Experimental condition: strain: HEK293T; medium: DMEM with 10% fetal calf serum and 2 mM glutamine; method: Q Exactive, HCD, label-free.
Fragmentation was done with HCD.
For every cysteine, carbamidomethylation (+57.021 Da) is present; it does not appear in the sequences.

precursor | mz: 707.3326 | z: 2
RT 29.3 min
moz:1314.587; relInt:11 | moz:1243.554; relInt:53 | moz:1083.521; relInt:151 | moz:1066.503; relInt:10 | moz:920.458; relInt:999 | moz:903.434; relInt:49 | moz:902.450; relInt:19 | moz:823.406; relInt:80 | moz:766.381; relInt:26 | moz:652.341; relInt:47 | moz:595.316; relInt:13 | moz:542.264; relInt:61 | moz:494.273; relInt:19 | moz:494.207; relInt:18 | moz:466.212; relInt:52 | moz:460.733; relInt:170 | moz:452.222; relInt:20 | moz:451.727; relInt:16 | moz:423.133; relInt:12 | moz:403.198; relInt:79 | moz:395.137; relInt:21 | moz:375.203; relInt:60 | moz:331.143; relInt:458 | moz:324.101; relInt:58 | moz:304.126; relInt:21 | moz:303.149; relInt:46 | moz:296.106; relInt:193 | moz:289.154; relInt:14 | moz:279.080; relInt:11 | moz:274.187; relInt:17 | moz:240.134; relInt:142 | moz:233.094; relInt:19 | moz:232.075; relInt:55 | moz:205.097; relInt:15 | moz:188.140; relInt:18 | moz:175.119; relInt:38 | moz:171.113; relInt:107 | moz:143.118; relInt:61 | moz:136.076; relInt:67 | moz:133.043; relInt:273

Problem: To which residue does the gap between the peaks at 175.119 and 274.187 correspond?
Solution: The spacing comes out at 99.068. That corresponds to valine (V), residue mass 99.068.

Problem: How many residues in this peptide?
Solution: The peptide has 13 residues.

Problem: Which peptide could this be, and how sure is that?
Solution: VACYPGNGTGYVR - 99%

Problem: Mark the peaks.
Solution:
imm C(cam): 133.043
imm Y: 136.076
a2: 143.118
b2: 171.113
y1: 175.119
int AC: 232.075
y2: 274.187
int CY-CO: 296.106
a3: 303.149
int CY: 324.101
b3: 331.143
int ACY: 395.137
y8-H2O^2: 403.198
y9-H2O^2: 451.727
y9-NH3^2: 452.222
y9^2: 460.733
a4: 466.212
b4: 494.207
y4: 494.273
y10^2: 542.264
y5: 595.316
y6: 652.341
y7: 766.381
y8: 823.406
y9-H2O: 902.450
y9-NH3: 903.434
y9: 920.458
y10-NH3: 1066.503
y10: 1083.521
y11: 1243.554
y12: 1314.587

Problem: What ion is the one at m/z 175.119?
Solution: m/z 175.119, ion y1, the last residue (R), charge 1+.